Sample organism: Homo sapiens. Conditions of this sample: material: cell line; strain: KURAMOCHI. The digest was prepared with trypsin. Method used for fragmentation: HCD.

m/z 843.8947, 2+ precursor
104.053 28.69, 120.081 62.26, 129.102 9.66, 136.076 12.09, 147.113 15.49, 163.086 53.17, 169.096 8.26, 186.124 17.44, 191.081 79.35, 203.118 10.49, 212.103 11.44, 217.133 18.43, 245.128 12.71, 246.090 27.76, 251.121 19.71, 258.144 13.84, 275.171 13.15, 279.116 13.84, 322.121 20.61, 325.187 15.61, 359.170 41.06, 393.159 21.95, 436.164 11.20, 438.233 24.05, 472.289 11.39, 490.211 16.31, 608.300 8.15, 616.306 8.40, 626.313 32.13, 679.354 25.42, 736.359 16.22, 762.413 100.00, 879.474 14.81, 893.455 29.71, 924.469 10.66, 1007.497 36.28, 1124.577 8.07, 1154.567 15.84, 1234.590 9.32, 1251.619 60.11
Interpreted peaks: {"147.113": "y1", "275.171": "y2", "438.233": "y3", "762.413": "y6", "893.455": "y7", "1007.497": "y8", "1154.567": "y9", "1251.619": "y10", "626.313": "y10²⁺", "191.081": "b1", "322.121": "b2", "436.164": "b3", "129.102": "y1-H2O", "258.144": "y2-NH3", "1234.590": "y10-NH3", "163.086": "a1", "212.103": "int(NP)", "217.133": "int(PF-CO)", "245.128": "int(PF)", "246.090": "int(MN)", "325.187": "int(PNL)", "359.170": "int(NPF)", "393.159": "int(FNM)", "490.211": "int(MNPF)", "616.306": "int(PNLYQ)", "104.053": "immonium M", "120.081": "immonium F", "136.076": "immonium Y"}
Ranked matches: {"(+43.01)-FMNPFNMPNLYQK": 0.99}
Monoisotopic mass: 1685.7694 Da; Precursor mass error: +3.2 ppm; Order taken from the database: P8-L10